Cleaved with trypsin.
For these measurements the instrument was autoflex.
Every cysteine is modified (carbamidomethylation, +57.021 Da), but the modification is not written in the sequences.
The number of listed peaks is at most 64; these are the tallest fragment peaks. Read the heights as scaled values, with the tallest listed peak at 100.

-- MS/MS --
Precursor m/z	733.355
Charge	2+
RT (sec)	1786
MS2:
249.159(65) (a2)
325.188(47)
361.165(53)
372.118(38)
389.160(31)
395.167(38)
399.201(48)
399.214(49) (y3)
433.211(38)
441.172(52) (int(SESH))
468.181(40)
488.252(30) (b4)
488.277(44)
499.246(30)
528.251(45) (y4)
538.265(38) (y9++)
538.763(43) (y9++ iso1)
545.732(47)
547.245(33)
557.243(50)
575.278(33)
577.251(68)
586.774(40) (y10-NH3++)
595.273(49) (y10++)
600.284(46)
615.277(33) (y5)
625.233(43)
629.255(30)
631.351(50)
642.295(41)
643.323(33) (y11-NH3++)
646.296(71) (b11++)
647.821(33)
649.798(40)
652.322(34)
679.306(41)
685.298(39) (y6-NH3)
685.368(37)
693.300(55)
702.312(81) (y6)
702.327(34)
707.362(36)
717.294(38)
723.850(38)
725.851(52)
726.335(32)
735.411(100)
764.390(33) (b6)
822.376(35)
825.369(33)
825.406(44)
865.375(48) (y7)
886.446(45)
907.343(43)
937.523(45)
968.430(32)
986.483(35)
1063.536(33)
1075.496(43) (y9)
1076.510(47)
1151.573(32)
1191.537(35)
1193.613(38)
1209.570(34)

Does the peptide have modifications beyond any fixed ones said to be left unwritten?
No, nothing to report.

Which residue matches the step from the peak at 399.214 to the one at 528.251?
Observed difference: 129.037. Matching residue: glutamate (E). Residue mass: 129.043.

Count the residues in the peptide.
Residue count: 12.

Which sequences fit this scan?
1. YLNPLYSSESHR, probability 0.99

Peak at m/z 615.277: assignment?
The signal at m/z 615.277 corresponds to y5, namely the last 5 residues (SESHR), charge 1+.

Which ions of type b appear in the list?
b4, b6 and b11.

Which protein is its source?
Phosphatidylinositol-3,5-bisphosphate 3-phosphatase MTMR6 (MTMR6, Q9Y217), residues 468 to 479.

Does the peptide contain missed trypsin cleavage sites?
None were missed.